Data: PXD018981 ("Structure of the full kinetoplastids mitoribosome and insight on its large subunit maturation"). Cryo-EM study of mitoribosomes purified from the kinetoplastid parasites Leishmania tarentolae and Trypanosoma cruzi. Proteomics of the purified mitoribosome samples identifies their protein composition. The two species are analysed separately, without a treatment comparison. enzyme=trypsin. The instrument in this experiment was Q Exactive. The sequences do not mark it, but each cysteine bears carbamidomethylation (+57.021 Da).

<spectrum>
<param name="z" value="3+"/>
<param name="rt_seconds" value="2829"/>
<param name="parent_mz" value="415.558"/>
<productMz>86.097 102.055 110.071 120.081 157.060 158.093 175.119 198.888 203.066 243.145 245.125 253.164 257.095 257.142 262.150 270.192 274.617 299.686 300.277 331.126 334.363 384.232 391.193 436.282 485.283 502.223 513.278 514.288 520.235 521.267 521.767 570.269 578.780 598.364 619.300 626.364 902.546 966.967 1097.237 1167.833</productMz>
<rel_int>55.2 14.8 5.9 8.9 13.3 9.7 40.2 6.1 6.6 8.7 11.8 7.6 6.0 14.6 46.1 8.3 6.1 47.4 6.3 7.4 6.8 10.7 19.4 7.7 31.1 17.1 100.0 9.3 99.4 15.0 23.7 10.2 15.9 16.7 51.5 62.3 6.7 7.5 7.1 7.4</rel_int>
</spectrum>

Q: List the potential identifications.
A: LRNELVEESR (0.99)

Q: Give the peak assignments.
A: 513.278 b4+ | 520.235 y4+ | 626.364 b5+ | 86.097 imm L/I | 619.300 y5+ | 262.150 y2+ | 175.119 y1+ | 485.283 a4+ | 391.193 y3+ | 502.223 y4-H2O+ | 598.364 a5+ | 102.055 imm E | 257.142 b4++ | 245.125 y2-NH3+ | 384.232 b3+ | 158.093 y1-NH3+ | 270.192 b2+ | 253.164 b2-NH3+

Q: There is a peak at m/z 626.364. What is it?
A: The peak at m/z 626.364 is the ion b5+, which here means the first 5 residues (LRNEL), charge 1+.

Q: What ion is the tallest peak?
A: At m/z 513.278: b4+, corresponding to the first 4 residues (LRNE), charge 1+.

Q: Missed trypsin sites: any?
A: 1: after R2.